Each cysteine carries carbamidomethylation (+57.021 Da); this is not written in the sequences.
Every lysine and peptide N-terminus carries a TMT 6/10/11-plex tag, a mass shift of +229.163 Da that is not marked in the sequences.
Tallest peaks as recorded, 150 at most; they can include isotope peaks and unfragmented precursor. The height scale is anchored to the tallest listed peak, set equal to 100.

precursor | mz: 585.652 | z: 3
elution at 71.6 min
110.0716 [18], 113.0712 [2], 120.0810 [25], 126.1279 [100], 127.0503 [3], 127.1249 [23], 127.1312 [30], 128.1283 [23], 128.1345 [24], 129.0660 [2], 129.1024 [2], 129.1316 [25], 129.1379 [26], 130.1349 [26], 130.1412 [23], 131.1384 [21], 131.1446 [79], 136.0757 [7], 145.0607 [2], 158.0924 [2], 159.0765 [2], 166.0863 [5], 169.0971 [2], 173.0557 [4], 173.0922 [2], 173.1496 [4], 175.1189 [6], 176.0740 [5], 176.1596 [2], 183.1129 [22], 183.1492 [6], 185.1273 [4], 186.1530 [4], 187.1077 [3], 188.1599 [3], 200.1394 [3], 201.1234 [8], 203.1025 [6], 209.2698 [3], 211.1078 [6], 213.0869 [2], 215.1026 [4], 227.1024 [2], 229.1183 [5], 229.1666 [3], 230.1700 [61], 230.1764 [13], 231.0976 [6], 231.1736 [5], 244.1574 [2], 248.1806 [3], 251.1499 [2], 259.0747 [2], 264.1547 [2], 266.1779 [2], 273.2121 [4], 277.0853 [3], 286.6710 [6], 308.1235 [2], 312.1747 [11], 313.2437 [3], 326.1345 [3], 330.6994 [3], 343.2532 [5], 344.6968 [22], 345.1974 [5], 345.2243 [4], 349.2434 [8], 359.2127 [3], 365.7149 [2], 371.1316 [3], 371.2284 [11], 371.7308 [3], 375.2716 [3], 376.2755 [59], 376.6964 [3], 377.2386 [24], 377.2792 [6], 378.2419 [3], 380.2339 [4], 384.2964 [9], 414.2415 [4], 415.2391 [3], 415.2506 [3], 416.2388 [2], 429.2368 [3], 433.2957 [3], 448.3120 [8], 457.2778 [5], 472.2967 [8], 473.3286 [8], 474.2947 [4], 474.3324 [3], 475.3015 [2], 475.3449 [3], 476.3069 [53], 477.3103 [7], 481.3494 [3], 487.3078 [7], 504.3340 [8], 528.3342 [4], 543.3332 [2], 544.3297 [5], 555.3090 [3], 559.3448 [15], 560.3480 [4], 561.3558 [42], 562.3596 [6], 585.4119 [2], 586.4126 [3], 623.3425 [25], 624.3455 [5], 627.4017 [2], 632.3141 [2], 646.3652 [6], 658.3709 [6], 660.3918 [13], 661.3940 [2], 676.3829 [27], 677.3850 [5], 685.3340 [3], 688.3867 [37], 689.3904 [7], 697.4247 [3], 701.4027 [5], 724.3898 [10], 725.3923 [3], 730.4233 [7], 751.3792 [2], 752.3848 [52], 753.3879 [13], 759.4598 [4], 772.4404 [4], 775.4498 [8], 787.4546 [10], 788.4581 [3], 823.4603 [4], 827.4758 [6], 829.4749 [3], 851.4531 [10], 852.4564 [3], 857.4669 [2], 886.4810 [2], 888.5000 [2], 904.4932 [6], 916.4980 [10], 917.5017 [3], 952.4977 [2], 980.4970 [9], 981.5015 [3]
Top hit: FVM[Oxidation]EVEVDGQK, probability 0.99
Modified residues: oxidation on M3; Chemical formula: C72[13C]8H129N15[15N]2O24S; Theoretical neutral mass: 1753.9326 Da; Backbone bonds with an ion: 10 of 10; Measured neutral mass: 1753.934 Da; Residues whose order the peaks leave open: none
Ions assigned: 376.2755 [y1 +K], 504.3340 [y2 +Q], 561.3558 [y3 +G], 676.3829 [y4 +D], 775.4498 [y5 +V], 904.4932 [y6 +E], 377.2386 [b1 +F], 476.3069 [b2 +V], 623.3425 [b3 +M[Oxidation]], 752.3848 [b4 +E], 851.4531 [b5 +V], 980.4970 [b6 +E], 487.3078 [y2-NH3], 244.1574 [y2-NH3²⁺], 544.3297 [y3-NH3], 658.3709 [y4-H2O], 886.4810 [y6-H2O], 559.3448 [b3-CH4SO], 688.3867 [b4-CH4SO], 787.4546 [b5-CH4SO], 916.4980 [b6-CH4SO], 349.2434 [a1], 448.3120 [a2], 724.3898 [a4], 823.4603 [a5], 952.4977 [a6], 145.0607 [int(DG-CO)], 173.0557 [int(DG)], 187.1077 [int(VD-CO)], 201.1234 [int(EV-CO)], 211.1078 [int(EV-H2O)], 215.1026 [int(VD)], 229.1183 [int(EV)], 259.0747 [int(M[Oxidation]E-H2O)], 277.0853 [int(M[Oxidation]E)], 120.0810 [F immonium], 230.1700 [tag ion], 126.1279 [tag reporter], 127.1249 [tag reporter], 127.1312 [tag reporter], 128.1283 [tag reporter], 128.1345 [tag reporter], 129.1316 [tag reporter], 129.1379 [tag reporter], 130.1349 [tag reporter], 130.1412 [tag reporter], 131.1384 [tag reporter], 131.1446 [tag reporter], 231.1736 [tag ion iso1], 377.2792 [y1 iso1], 378.2419 [b1 iso1], 477.3103 [b2 iso1], 560.3480 [b3-CH4SO iso1], 562.3596 [y3 iso1], 624.3455 [b3 iso1], 677.3850 [y4 iso1], 689.3904 [b4-CH4SO iso1], 725.3923 [a4 iso1], 753.3879 [b4 iso1], 788.4581 [b5-CH4SO iso1], 852.4564 [b5 iso1], 917.5017 [b6-CH4SO iso1], 981.5015 [b6 iso1]

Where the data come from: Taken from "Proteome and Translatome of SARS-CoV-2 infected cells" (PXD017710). Biological source: Homo sapiens. Sample conditions: run type: fraction series; material: cells; fraction: 3. Protease for the digest: trypsin. MS instrument: Q Exactive HF | fragmentation: HCD.